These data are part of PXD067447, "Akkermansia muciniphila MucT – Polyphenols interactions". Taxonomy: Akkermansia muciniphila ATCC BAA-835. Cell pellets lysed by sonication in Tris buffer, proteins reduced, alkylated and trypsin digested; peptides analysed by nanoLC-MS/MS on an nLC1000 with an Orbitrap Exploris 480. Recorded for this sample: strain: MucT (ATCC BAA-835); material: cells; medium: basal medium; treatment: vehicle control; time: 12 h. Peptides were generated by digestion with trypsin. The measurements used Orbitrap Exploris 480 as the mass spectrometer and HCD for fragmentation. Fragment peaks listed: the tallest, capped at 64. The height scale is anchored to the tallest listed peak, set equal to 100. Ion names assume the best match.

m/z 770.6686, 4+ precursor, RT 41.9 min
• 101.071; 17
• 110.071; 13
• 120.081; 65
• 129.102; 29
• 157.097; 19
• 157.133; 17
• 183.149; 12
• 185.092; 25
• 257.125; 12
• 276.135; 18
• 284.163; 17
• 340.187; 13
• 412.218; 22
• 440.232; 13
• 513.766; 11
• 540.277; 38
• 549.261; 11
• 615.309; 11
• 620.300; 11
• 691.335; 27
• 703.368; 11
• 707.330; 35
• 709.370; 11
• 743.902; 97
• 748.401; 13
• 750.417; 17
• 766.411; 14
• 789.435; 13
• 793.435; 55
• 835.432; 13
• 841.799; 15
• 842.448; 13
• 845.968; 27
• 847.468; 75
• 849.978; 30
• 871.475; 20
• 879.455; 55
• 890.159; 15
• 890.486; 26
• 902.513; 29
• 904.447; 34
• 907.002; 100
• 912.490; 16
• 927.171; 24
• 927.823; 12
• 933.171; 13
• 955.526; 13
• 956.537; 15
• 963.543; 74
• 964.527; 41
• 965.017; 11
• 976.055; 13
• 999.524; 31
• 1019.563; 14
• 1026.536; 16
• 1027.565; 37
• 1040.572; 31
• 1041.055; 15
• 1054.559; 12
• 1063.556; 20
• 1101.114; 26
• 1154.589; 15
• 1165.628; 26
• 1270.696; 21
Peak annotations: 549.261 (y5) | 620.300 (y6 +A) | 707.330 (y7 +S) | 835.432 (y8 +K) | 1019.563 (y10 +AL) | 743.902 (y14^2) | 793.435 (y15^2 +V) | 849.978 (y16^2 +L) | 907.002 (y17^2 +N) | 963.543 (y18^2 +L) | 1027.565 (y19^2 +Q) | 1101.114 (y20^2 +F) | 1165.628 (y21^2 +E) | 1270.696 (y23^2 +PL) | 847.468 (y23^3) | 890.159 (y25^3 +GA) | 185.092 (b2 +SP) | 284.163 (b3 +V) | 412.218 (b4 +Q) | 540.277 (b6 +GA) | 750.417 (b8 +PL) | 879.455 (b9 +E) | 1026.536 (b10 +F) | 1154.589 (b11 +Q) | 964.527 (b18-H2O^2) | 965.017 (b18-NH3^2) | 157.097 (a2) | 766.411 (prec-NH3^4) | 257.125 (internal QGA) | 276.135 (internal FQ) | 340.187 (internal PLE) | 101.071 (imm Q) | 120.081 (imm F) | 890.486 (y25^3 13C)
First choice: SPVQGAPLEFQLNLVPVRDALKSAAESSR
Assignment confidence: 95%
PTMs: none; Theoretical neutral mass: 3078.6462 Da; Share of listed intensity explained: 67%; Cleavages seen: 17 of 28; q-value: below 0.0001